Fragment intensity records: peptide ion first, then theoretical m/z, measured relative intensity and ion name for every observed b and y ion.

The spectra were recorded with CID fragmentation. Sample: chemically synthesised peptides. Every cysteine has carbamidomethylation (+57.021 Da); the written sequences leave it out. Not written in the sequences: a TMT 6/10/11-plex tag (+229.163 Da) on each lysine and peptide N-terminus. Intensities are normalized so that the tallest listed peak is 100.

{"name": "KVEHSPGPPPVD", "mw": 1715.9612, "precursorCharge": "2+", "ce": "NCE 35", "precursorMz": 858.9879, "x": [427.219,524.271,587.428,597.356,645.882,678.346,694.409,742.935,792.469,815.539,952.598,1039.630,1193.704], "i": [14,29,14,7,14,36,14,7,100,7,14,50,21], "label": ["y4","y5","b1","b7++","b8++","y7","b9++","b10++","b11++","b3","b4","b5","b7"]}

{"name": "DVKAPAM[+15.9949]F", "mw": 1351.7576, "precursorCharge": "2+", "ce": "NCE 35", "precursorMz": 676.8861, "x": [313.122,345.197,384.159,436.784,444.266,481.212,485.310,504.791,520.829,552.249,594.347,801.523,872.561,909.507,1008.575,1040.651], "i": [7,35,2,48,13,19,11,1,54,11,100,20,49,12,19,5], "label": ["y2","b1","y3","b4++","b2","y4","b5++","y7++","b6++","y5","b7++","b3","b4","y6","y7","b6"]}

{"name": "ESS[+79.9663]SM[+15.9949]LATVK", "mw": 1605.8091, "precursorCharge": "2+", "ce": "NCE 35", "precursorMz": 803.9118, "x": [359.213,376.276,380.760,446.245,454.278,475.344,497.794,576.392,613.243,624.809,647.429,700.275,760.513,847.311,907.548,960.395,994.580,1031.432,1132.479,1161.579,1231.548,1248.611], "i": [30,100,1,14,1,33,14,62,6,5,55,10,51,14,10,25,73,38,7,5,12,9], "label": ["b1","y1","y5++","b2","y6++","y2","y7++","y3","b3","y9++","y4","b4","y5","b5","y6","b6","y7","b7","b8","y8","b9","y9"]}

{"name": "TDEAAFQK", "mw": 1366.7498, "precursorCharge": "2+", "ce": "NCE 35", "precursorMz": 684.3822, "x": [331.218,376.276,446.245,504.334,575.287,646.325,651.403,717.362,722.440,793.477,864.430,922.520,992.489,1037.547], "i": [12,24,99,22,37,21,32,27,26,42,20,100,22,19], "label": ["b1","y1","b2","y2","b3","b4","y3","b5","y4","y5","b6","y6","b7","y7"]}

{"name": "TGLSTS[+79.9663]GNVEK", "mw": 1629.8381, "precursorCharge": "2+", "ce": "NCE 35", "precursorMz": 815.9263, "x": [331.218,376.276,388.239,501.323,505.318,522.252,565.768,588.355,604.387,622.310,650.821,689.403,718.430,775.451,913.423,942.450,1027.466,1043.497,1126.534,1130.529,1243.613,1255.577,1300.635], "i": [5,22,13,8,10,1,2,10,5,1,2,15,23,100,5,5,3,2,3,4,1,9,3], "label": ["b1","y1","b2","b3","y2","y7++","y8++","b4","y3","y9++","y10++","b5","y4","y5","b7","y6","b8","y7","b9","y8","y9","b10","y10"]}

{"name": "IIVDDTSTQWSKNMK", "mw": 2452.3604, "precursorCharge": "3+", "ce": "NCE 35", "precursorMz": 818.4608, "x": [343.254,376.276,456.338,489.812,507.316,533.328,555.407,621.359,626.368,670.434,690.397,740.921,784.437,785.461,834.961,886.508,892.474,917.012,949.988,973.540,978.617,999.522,1039.553,1056.064,1065.649,1074.588,1202.647,1251.728,1379.787,1388.726,1475.758,1480.835], "i": [26,28,27,8,9,9,19,16,28,44,20,14,20,100,86,10,67,17,31,21,12,48,16,90,15,5,9,10,2,3,1,14], "label": ["b1","y1","b2","y4++","y2","y5++","b3","y3","y6++","b4","y7++","y8++","y9++","b5","y10++","b6","y11++","b12++","y12++","b7","y4","y13++","b14++","y14++","y5","b8","b9","y6","y7","b10","b11","y8"]}

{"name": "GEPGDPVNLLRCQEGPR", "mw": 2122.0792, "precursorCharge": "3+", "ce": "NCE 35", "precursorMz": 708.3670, "x": [329.193,416.234,685.335,689.388,719.883,746.325,833.433,854.433,897.954,926.465,974.991], "i": [7,8,55,1,100,2,2,8,12,2,1], "label": ["y3","b2","b5","b11++","y12++","y6","b13++","y15++","b14++","b15++","b16++"]}

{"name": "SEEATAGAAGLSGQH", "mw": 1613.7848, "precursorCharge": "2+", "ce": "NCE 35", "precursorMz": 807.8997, "x": [284.135,317.202,341.157,428.189,446.245,541.273,575.287,585.281,598.294,646.325,669.331,740.369,747.372,797.390,818.409,868.427,875.431,946.468,969.475,1017.505,1040.512,1074.526,1169.555,1187.611,1274.643,1298.597,1331.664,1459.723], "i": [2,5,16,41,16,10,38,3,47,38,40,13,46,16,37,20,50,100,16,93,17,69,13,74,37,3,17,94], "label": ["y2","b1","y3","y4","b2","y5","b3","y13++","y6","b4","y7","y8","b5","y9","b6","y10","b7","b8","y11","b9","y12","b10","y13","b11","b12","y14","b13","b14"]}

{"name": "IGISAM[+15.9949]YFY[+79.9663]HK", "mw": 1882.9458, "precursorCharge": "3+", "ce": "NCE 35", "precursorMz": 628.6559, "x": [257.171,343.254,376.276,378.686,452.220,513.360,533.752,600.392,607.269,671.429,754.846,756.364,771.357,818.464,903.433,981.528,1066.496,1128.596], "i": [3,2,12,4,4,10,7,4,100,4,5,6,2,6,2,3,1,1], "label": ["y2++","b1","y1","y3++","y4++","b3","y5++","b4","y6++","b5","b10++","y3","y10++","b6","y4","b7","y5","b8"]}

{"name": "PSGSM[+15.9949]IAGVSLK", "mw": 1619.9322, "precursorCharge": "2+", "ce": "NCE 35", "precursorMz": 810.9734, "x": [376.276,576.392,732.482], "i": [100,50,50], "label": ["y1","y3","y5"]}